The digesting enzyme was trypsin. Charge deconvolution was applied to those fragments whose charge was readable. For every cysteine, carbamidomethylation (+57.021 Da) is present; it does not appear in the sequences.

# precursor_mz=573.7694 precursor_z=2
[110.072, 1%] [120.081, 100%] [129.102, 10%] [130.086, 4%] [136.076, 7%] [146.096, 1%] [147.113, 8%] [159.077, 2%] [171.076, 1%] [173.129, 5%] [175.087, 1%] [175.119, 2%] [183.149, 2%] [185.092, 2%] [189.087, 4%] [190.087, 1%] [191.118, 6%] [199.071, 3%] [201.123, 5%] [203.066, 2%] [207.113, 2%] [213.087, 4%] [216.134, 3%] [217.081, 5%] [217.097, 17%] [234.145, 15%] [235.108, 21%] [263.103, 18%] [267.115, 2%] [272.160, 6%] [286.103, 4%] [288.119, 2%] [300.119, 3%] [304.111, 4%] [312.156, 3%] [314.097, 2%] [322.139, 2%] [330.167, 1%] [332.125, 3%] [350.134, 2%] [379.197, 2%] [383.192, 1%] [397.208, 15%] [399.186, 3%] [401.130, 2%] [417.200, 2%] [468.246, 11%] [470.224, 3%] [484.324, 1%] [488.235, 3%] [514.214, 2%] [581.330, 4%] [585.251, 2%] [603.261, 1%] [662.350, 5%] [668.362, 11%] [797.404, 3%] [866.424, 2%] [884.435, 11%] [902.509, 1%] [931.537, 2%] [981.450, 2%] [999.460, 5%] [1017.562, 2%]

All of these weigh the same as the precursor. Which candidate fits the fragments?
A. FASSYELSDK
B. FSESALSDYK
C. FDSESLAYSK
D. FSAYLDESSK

Option C. A count of matched b and y ions gives 2 for A, 3 for B, 11 for C and 4 for D.

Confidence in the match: 99%
Assignments: 147.11 -> y1 | 234.15 -> y2 | 397.21 -> y3 | 468.25 -> y4 | 581.33 -> y5 | 668.36 -> y6 | 797.40 -> y7 | 884.44 -> y8 | 999.46 -> y9 | 263.10 -> b2 | 350.13 -> b3 | 129.10 -> y1-H2O | 130.09 -> y1-NH3 | 216.13 -> y2-H2O | 379.20 -> y3-H2O | 866.42 -> y8-H2O | 981.45 -> y9-H2O | 332.13 -> b3-H2O | 235.11 -> a2 | 322.14 -> a3 | 173.13 -> int. SL-CO | 189.09 -> int. SE-CO | 199.07 -> int. SE-H2O | 201.12 -> int. SL | 203.07 -> int. DS | 217.08 -> int. SE | 272.16 -> int. SLA | 286.10 -> int. SES-H2O | 304.11 -> int. SES | 312.16 -> int. ESL-H2O | 330.17 -> int. ESL | 417.20 -> int. SESL | 120.08 -> F immonium | 136.08 -> Y immonium